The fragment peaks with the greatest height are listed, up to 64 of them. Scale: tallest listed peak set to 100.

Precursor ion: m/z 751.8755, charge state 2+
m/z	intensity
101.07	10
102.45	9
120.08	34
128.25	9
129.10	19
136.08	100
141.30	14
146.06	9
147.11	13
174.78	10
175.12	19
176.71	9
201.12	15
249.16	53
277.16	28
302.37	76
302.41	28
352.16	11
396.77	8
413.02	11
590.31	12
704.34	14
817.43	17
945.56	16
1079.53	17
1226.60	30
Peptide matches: {"YLFDFLDELAEK": "90%"}
Formula: C72H103N13O22
Theoretical neutral mass: 1501.7341 Da
Error: +1.6 ppm
Bonds covered: 5 of 11
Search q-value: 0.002
Residues the ladder does not order: Y1-L2, D4-F5, D7-E11
Matched peaks: {"120.08": "imm(F)", "129.10": "y1-H2O", "136.08": "imm(Y)", "147.11": "y1", "249.16": "a2", "277.16": "b2", "704.34": "y6", "817.43": "y7", "1079.53": "y9", "1226.60": "y10"}

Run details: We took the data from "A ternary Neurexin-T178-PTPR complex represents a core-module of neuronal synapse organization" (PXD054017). The study's record names Mus musculus and Rattus norvegicus. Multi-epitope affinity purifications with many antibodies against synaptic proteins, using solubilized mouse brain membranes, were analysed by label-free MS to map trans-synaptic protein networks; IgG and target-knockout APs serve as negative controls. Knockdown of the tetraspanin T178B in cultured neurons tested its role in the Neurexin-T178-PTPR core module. The sample: material: brain membrane fraction; treatment: none (input membranes); method: Q Exactive HF-X, HCD top25. The enzyme used for digestion was trypsin. Peptide fragmentation: HCD.